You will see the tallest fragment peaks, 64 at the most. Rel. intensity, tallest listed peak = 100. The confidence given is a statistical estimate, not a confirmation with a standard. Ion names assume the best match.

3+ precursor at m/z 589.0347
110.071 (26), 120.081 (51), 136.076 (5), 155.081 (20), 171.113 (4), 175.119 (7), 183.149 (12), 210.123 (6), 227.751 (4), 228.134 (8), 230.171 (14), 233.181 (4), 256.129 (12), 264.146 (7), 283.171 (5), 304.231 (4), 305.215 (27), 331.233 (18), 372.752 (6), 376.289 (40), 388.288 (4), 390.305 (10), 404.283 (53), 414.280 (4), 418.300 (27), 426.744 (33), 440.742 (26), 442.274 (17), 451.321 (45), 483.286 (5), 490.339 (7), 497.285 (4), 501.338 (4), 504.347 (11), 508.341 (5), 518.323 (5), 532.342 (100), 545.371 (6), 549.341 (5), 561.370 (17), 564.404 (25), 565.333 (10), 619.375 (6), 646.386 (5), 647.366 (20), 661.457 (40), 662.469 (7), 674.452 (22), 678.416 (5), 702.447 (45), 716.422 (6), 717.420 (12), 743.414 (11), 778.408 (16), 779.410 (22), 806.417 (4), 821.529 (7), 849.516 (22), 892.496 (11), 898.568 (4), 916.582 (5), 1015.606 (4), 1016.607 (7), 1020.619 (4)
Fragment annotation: 451.32 y1 +K[+304.2071]; 564.40 y2 +L; 661.46 y3 +P; 331.23 y3++; 916.58 y6 +PGT; 418.30 b1 +[+304.2071]-I; 532.34 b2 +N; 702.45 b4 +GI; 849.52 b5 +F; 372.75 y4-H2O++; 898.57 y6-H2O; 390.31 a1; 504.35 a2; 561.37 a3; 674.45 a4; 155.08 internal-PG; 171.11 internal-GI; 256.13 internal-PGT; 120.08 F immonium; 305.22 whole tag
Rank 1: [+304.2071]-INGIFPGTPLK[+304.2071]
Assignment confidence: 99%
Error: +1.6 ppm; From protein: Proline and serine-rich protein 1 (PROSER1, Q86XN7); Position in protein: 155-165; Organism: Homo sapiens; Residues whose order the peaks leave open: G3-I4, P6-T8

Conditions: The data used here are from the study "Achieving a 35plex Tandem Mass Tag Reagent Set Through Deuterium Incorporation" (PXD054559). This one is from Homo sapiens. Conditions of this sample: material: cells. Digest: trypsin. The data were collected using HCD fragmentation.